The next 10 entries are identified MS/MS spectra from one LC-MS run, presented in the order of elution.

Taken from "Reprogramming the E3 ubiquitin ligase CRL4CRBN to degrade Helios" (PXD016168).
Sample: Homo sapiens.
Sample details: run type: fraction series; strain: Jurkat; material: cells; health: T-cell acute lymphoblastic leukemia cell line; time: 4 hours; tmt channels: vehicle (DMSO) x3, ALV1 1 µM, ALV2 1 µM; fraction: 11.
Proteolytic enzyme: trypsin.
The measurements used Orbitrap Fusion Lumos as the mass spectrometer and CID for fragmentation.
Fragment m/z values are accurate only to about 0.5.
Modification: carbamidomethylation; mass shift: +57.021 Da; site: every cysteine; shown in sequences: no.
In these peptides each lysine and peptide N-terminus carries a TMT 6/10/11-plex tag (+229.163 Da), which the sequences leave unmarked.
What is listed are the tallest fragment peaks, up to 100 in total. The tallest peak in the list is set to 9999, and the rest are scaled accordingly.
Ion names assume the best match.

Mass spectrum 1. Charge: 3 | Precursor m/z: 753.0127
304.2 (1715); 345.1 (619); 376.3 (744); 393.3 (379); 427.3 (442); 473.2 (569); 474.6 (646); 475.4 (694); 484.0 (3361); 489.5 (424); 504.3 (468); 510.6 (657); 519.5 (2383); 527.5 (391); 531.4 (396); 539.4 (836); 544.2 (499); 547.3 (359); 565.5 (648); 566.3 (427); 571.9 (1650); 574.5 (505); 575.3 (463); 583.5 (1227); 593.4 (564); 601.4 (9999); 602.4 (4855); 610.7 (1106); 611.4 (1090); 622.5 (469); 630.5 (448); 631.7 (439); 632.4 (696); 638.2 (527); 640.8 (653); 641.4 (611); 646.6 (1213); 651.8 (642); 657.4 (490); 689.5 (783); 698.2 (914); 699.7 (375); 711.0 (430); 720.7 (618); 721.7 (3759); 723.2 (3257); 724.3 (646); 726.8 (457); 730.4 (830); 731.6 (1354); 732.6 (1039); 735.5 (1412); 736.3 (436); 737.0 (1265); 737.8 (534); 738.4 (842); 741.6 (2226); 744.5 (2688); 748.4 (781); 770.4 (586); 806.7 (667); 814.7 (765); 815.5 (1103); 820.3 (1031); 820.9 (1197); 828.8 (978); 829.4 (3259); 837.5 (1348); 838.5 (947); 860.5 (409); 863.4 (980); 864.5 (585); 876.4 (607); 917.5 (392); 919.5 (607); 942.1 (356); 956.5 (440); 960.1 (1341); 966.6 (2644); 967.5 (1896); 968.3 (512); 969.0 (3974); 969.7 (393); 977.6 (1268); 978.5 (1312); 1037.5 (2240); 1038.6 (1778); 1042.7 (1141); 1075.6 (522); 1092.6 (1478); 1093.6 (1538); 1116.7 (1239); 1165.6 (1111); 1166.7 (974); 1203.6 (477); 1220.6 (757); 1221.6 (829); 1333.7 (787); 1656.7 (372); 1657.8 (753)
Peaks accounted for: y2 at 304.2, y4 at 504.3, y5 at 601.4, y6 at 748.4, y7 at 863.4, y8++ at 489.5, y9 at 1092.6, y10 at 1220.6, y10++ at 610.7, y11++ at 646.6, y12++ at 711.0, b1 at 393.3, b3 at 565.5, b4 at 622.5, b6 at 837.5, b7 at 966.6, b7++ at 484.0, b8 at 1037.5, b8++ at 519.5, b9 at 1165.6, b9++ at 583.5, b11++ at 698.2, b13 at 1656.7, b13++ at 828.8, y6-H2O at 730.4, y9-NH3 at 1075.6, y10-NH3 at 1203.6, y8 or b16++ at 977.6, y5 isotope at 602.4, y7 isotope at 864.5, b7 isotope at 967.5, b8 isotope at 1038.6, b9 isotope at 1166.7
Proposed sequence: YGDGTNEAQDNDFPTVER, 0.99
Share of listed intensity explained: 44%
Bond coverage: 13 of 17
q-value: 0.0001
Species: Homo sapiens

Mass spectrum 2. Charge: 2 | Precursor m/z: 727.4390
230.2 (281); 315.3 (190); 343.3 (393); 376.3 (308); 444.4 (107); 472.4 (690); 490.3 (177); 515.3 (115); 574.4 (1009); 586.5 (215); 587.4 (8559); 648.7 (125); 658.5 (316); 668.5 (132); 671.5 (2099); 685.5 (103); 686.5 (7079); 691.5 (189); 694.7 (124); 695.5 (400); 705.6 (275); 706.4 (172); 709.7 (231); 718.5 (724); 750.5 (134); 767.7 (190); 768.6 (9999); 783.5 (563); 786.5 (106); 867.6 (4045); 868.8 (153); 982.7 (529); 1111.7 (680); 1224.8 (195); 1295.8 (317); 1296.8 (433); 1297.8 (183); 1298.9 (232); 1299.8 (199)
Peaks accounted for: y1 at 376.3, y3 at 574.4, y4 at 671.5, y5 at 768.6, y6 at 867.6, y7 at 982.7, y8 at 1111.7, b1 at 343.3, b2 at 472.4, b3 at 587.4, b4 at 686.5, b5 at 783.5, y5-H2O at 750.5, a1 at 315.3, a2 at 444.4, a4 at 658.5, precursor-H2O++ at 718.5, y6 isotope at 868.8
Proposed sequence: IEDVPPPTK, 0.99
Share of listed intensity explained: 90%
Bond coverage: 7 of 8
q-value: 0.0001
Species: Homo sapiens

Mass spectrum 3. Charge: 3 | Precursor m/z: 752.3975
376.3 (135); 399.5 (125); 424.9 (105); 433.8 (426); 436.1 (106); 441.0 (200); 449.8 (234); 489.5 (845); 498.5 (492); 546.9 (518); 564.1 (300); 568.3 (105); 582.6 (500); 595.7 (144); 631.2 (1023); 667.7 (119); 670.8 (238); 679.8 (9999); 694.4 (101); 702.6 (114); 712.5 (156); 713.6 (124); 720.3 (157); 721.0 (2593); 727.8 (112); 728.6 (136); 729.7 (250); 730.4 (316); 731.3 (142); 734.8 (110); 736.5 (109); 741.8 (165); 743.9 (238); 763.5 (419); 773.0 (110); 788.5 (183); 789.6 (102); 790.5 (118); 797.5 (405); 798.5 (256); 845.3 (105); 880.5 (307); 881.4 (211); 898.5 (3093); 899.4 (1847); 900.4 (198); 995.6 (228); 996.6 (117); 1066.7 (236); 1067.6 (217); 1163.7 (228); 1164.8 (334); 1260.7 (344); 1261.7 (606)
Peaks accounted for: y9 at 797.5, y12 at 1066.7, y13 at 1163.7, y13++ at 582.6, y14 at 1260.7, y14++ at 631.2, b6 at 995.6, b7++ at 546.9, y16-H2O++ at 763.5, b6-H2O++ at 489.5, b11-H2O++ at 721.0, y15++ or b10++ at 679.8, b5 or y10 at 898.5, y9 isotope at 798.5, b6 isotope at 996.6
Proposed sequence: EHESWPPPPATPGAGGLAVR, 0.90
Share of listed intensity explained: 69%
Bond coverage: 4 of 19
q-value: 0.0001
Species: Homo sapiens

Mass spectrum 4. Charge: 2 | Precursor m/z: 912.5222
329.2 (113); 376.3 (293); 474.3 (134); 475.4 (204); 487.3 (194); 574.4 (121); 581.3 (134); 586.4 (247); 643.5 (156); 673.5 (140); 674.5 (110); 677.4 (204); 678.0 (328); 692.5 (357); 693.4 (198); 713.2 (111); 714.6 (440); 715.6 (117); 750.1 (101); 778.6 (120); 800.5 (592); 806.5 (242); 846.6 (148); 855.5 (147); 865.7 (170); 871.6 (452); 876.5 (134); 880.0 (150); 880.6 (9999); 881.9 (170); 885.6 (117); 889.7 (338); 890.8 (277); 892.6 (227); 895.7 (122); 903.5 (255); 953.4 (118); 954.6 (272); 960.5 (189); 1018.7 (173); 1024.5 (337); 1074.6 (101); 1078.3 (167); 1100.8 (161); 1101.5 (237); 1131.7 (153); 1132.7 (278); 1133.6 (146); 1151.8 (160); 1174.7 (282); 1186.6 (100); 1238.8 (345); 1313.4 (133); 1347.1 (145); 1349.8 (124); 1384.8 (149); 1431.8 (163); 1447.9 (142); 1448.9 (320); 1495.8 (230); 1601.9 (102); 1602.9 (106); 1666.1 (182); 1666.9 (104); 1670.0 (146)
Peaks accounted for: y1 at 376.3, y2 at 475.4, y5 at 800.5, y6 at 871.6, y9 at 1238.8, y12 at 1495.8, b4 at 586.4, b6 at 806.5, b8 at 1024.5, b12 at 1448.9, precursor-H2O++ at 903.5
Proposed sequence: VGTVGYM(ox)APEVVK, 0.90
Share of listed intensity explained: 16%
Bond coverage: 7 of 12
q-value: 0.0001
Species: Homo sapiens

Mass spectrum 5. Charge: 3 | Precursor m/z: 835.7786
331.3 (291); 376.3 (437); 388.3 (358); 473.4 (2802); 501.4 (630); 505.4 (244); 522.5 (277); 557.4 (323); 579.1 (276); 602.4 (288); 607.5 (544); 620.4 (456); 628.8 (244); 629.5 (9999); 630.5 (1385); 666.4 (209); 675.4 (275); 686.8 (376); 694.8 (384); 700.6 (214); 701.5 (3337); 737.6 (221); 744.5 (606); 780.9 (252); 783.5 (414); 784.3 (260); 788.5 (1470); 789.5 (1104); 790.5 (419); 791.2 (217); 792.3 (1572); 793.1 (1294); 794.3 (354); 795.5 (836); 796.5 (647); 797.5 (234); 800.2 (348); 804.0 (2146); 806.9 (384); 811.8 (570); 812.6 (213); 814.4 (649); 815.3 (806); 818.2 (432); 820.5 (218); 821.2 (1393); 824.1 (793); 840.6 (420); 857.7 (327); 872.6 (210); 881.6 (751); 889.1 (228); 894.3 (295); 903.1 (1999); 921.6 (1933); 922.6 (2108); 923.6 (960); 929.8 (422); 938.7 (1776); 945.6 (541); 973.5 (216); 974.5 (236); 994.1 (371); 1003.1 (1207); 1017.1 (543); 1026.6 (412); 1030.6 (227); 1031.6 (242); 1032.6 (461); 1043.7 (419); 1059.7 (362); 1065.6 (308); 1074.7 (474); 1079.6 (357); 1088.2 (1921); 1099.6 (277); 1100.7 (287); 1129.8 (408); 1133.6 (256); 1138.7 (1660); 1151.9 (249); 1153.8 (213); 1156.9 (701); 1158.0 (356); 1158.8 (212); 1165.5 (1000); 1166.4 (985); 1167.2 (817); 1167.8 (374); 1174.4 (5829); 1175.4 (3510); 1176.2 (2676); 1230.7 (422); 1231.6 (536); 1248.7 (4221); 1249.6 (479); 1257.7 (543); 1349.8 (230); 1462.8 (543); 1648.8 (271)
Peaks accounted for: y1 at 376.3, y4 at 701.5, y5 at 857.7, y6 at 1043.7, y7 at 1156.9, y8 at 1257.7, y8++ at 629.5, y10++ at 737.6, y11++ at 780.9, y13++ at 881.6, y14++ at 938.7, y15++ at 1003.1, y16++ at 1059.7, y17++ at 1088.2, b1 at 331.3, b2 at 388.3, b3 at 501.4, b5 at 744.5, b7 at 945.6, b8 at 1032.6, b9 at 1133.6, b10 at 1248.7, b11 at 1349.8, b12 at 1462.8, b13 at 1648.8, b14++ at 903.1, b16++ at 1017.1, b17++ at 1065.6, y7-H2O at 1138.7, y2 or a3 at 473.4, y7 isotope at 1158.0, b10 isotope at 1249.6
Proposed sequence: TGLENSNSTDTLWRPMPK, 0.99
Share of listed intensity explained: 44%
Bond coverage: 15 of 17
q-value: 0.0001
Species: Homo sapiens

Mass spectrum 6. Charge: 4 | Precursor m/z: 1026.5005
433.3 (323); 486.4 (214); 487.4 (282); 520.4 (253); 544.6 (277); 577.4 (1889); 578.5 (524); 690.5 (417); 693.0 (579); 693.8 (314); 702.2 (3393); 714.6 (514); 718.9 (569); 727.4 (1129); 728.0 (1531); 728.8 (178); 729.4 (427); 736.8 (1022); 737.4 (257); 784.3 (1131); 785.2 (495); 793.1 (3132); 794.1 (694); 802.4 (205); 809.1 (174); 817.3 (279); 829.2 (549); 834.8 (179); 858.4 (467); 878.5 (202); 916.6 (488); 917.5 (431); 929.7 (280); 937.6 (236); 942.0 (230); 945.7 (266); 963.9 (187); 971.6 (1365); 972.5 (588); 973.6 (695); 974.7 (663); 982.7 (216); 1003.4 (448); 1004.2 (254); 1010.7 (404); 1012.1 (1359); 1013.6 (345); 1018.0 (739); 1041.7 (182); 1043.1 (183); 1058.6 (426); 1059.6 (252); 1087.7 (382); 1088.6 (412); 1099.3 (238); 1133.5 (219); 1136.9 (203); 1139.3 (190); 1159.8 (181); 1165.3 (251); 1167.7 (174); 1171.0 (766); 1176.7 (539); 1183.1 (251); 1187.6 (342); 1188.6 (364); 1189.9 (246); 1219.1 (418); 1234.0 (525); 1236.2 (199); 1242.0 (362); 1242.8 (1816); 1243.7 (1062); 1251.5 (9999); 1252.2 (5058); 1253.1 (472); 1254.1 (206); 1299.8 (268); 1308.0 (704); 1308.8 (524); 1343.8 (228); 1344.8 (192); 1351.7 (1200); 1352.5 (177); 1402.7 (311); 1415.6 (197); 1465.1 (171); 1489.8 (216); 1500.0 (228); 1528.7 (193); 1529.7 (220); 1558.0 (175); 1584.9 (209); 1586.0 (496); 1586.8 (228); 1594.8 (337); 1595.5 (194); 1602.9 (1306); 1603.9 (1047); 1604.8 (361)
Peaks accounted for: y2 at 433.3, y3 at 520.4, y4 at 577.4, y5 at 690.5, y7 at 916.6, y8 at 973.6, y9 at 1087.7, y17++ at 945.7, y23++ at 1251.5, b4 at 729.4, b5 at 858.4, b6 at 971.6, b7 at 1058.6, b8 at 1187.6, b10 at 1402.7, b10++ at 702.2, b11 at 1489.8, b12 at 1602.9, b12-H2O at 1584.9, y4 isotope at 578.5, b6 isotope at 972.5, b7 isotope at 1059.6, b12 isotope at 1603.9
Proposed sequence: IEEQELSENTSLPAEEANGSLSEEEANGPELGSGK, 0.99
Share of listed intensity explained: 39%
Bond coverage: 16 of 34
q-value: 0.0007
Species: Homo sapiens

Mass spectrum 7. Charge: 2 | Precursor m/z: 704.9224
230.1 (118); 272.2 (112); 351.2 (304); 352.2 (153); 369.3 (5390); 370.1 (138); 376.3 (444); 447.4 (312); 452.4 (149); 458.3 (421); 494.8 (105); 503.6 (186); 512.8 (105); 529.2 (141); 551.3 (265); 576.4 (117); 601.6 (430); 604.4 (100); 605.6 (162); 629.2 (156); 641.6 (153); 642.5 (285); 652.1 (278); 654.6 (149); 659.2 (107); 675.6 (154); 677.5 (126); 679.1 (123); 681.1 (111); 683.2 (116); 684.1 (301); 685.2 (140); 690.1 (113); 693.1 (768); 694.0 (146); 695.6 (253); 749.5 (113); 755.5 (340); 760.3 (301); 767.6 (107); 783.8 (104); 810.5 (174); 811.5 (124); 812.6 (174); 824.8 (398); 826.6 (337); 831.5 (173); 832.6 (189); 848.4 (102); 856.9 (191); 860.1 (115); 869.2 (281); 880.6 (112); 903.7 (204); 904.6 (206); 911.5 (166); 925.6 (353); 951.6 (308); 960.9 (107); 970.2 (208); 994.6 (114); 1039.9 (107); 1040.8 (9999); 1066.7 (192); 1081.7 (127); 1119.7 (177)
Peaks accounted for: y3 at 369.3, y9 at 951.6, b2 at 458.3, b4 at 642.5, b5 at 755.5, b6 at 826.6, b7 at 925.6, b8 at 1040.8, y3-H2O at 351.2, y3 isotope at 370.1
Proposed sequence: IDALLAVDPPR, 0.99
Share of listed intensity explained: 63%
Bond coverage: 6 of 10
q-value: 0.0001
Species: Homo sapiens

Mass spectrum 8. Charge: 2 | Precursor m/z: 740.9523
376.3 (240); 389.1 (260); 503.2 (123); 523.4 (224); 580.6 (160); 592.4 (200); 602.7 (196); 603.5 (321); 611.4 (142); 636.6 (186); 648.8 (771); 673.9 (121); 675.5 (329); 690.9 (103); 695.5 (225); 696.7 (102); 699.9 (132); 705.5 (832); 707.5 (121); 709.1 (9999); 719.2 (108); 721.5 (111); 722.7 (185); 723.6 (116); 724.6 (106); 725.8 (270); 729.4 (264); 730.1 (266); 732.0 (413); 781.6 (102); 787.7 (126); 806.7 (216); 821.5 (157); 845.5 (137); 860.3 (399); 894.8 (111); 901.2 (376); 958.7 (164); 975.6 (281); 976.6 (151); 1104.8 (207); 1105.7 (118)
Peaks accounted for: y1 at 376.3, y2 at 523.4, y5 at 806.7, y9 at 1104.8, b5 at 675.5, precursor-H2O++ at 732.0
Proposed sequence: M(ox)GAGIAVLFK, 0.90
Share of listed intensity explained: 8%
Bond coverage: 4 of 9
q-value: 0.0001
Species: Homo sapiens

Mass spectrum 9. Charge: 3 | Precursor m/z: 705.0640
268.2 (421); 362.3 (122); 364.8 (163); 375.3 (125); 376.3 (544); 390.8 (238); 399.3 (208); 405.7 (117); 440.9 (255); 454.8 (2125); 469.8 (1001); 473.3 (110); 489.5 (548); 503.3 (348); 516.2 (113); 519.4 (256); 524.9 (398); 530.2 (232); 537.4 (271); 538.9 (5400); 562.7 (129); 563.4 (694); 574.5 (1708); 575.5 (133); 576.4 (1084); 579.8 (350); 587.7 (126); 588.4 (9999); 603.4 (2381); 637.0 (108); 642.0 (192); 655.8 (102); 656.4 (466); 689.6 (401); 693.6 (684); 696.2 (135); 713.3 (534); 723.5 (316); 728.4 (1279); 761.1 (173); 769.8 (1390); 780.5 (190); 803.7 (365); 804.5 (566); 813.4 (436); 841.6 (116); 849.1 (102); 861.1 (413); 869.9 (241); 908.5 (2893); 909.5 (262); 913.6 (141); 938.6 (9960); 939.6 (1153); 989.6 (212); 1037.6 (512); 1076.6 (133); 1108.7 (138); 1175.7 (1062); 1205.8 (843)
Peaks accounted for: y6 at 728.4, y8 at 938.6, y8++ at 469.8, y9 at 1037.6, y10 at 1108.7, y11 at 1205.8, y11++ at 603.4, b3 at 537.4, b4 at 723.5, b5 at 780.5, b5++ at 390.8, b6 at 908.5, b6++ at 454.8, b7++ at 503.3, b8 at 1076.6, b8++ at 538.9, b9 at 1175.7, b9++ at 588.4, b11++ at 693.6, y3-H2O at 399.3, b6 isotope at 909.5, y8 isotope at 939.6
Proposed sequence: HGLWGQPAVPLPDVELR, 0.99
Share of listed intensity explained: 75%
Bond coverage: 8 of 16
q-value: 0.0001
Species: Homo sapiens

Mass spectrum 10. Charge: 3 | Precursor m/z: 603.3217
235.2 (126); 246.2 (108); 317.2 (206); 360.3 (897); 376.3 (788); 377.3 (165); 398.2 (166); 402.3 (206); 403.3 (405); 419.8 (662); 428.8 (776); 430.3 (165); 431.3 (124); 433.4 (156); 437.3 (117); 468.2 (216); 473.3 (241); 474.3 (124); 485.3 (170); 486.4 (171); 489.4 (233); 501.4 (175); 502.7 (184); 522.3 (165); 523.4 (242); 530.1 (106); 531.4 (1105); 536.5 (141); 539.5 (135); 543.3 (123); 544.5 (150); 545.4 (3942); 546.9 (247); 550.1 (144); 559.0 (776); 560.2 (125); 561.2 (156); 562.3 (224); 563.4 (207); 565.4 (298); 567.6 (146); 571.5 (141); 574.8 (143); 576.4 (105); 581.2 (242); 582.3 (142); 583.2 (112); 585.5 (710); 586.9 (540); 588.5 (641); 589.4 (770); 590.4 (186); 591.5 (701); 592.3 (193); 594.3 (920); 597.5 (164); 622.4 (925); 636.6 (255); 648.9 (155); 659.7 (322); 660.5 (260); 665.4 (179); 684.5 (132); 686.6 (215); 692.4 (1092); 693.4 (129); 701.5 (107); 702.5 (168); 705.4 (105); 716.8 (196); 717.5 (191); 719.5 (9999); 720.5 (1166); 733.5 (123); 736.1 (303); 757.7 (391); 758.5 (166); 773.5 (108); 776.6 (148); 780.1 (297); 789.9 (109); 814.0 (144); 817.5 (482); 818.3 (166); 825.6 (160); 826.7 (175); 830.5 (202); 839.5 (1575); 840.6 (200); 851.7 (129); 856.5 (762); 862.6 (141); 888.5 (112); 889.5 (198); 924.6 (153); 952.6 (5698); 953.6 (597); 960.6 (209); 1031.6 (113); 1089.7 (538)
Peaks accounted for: y4 at 565.4, y5 at 622.4, y6 at 719.5, y6++ at 360.3, y7 at 856.5, y7++ at 428.8, y9++ at 559.0, b3 at 692.4, b4 at 839.5, b5 at 952.6, b6 at 1089.7, b7++ at 594.3, b9++ at 686.6, b10++ at 736.1, b11++ at 817.5, b6++ or b2-H2O at 545.4, b3 isotope at 693.4, y6 isotope at 720.5, b4 isotope at 840.6, b5 isotope at 953.6
Proposed sequence: WFEFLHPGQVYR, 0.99
Share of listed intensity explained: 63%
Bond coverage: 9 of 11
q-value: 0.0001
Species: Homo sapiens